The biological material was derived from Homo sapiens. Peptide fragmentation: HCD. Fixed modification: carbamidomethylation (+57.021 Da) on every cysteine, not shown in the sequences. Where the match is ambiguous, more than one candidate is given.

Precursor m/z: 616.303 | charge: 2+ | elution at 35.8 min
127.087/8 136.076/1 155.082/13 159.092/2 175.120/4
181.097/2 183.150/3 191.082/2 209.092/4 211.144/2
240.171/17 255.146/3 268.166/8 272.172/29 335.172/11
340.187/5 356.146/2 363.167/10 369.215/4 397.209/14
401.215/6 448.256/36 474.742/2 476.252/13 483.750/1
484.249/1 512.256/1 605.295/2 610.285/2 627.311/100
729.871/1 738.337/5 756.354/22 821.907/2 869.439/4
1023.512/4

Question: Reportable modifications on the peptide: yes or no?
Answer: Yes, the peptide bears cyclisation to pyroglutamate on the N-terminus.

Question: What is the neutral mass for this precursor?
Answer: It is 1230.591 Da, since (m/z − 1.00728) × 2 gives that value.

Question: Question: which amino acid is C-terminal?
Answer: Arginine, written R.

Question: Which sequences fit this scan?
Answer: (-17.03)-QPGPLEPEEPR
Match confidence: firm, 99%

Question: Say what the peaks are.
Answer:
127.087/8[int. PG-CO] 136.076/1[none] 155.082/13[int. PG] 159.092/2[none] 175.120/4[y1]
181.097/2[a2] 183.150/3[int. PL-CO] 191.082/2[b2-H2O] 209.092/4[b2] 211.144/2[int. PL]
240.171/17[none] 255.146/3[y2-NH3] 268.166/8[int. GPL] 272.172/29[y2] 335.172/11[a4]
340.187/5[int. PLE] 356.146/2[int. EPE] 363.167/10[b4] 369.215/4[none] 397.209/14[int. GPLE]
401.215/6[y3] 448.256/36[a5] 474.742/2[y8-H2O^2] 476.252/13[b5] 483.750/1[y8^2]
484.249/1[y8^2+i] 512.256/1[y9^2] 605.295/2[b6] 610.285/2[y5-NH3] 627.311/100[y5]
729.871/1[none] 738.337/5[y6-H2O] 756.354/22[y6] 821.907/2[none] 869.439/4[y7]
1023.512/4[y9]

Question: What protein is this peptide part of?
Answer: DDRGK domain-containing protein 1 (DDRGK1, Q96HY6), residues 49 to 59.